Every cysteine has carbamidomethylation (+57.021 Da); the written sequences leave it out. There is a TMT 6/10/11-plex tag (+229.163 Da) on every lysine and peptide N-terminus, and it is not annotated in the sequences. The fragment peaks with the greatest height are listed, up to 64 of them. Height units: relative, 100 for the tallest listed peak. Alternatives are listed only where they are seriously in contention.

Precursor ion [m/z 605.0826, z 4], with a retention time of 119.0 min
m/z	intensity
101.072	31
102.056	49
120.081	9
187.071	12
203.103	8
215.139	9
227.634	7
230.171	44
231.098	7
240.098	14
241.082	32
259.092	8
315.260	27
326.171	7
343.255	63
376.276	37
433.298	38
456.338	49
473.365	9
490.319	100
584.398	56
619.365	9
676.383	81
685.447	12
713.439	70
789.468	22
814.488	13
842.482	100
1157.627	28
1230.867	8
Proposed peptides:
- ILQEEISDLTEQLGEGGK (secure, 99%)
Precursor mass error: -3.7 ppm
Share of listed intensity explained: 94%
Bond coverage: 12 of 17
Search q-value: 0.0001
Protein match: Myosin heavy chain 7-like isoform X1 (myh7l, A0AC58H620)
Residues: 1504-1521
Taxon: Danio rerio
Stretches of unproven order: I6-D8, L9-Q12
Interpreted peaks:
Q immonium: 101.072
E immonium: 102.056
internal GE: 187.071
internal TE-CO: 203.103
internal LT: 215.139
intact tag: 230.171
internal TE: 231.098
internal EE-H2O: 241.082
internal EE: 259.092
a1: 315.260
b1: 343.255
y1: 376.276
y2: 433.298
b2: 456.338
y3: 490.319
b3: 584.398
y4: 619.365
y5: 676.383
a4: 685.447
b4: 713.439
y6: 789.468
a5: 814.488
b5: 842.482
b8: 1157.627

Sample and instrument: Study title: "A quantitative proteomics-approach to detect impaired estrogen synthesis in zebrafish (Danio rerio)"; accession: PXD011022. Biological source: Danio rerio. Sample details: material: liver; time: 21 days exposure. Proteolysis: trypsin. Acquisition instrument: Q Exactive.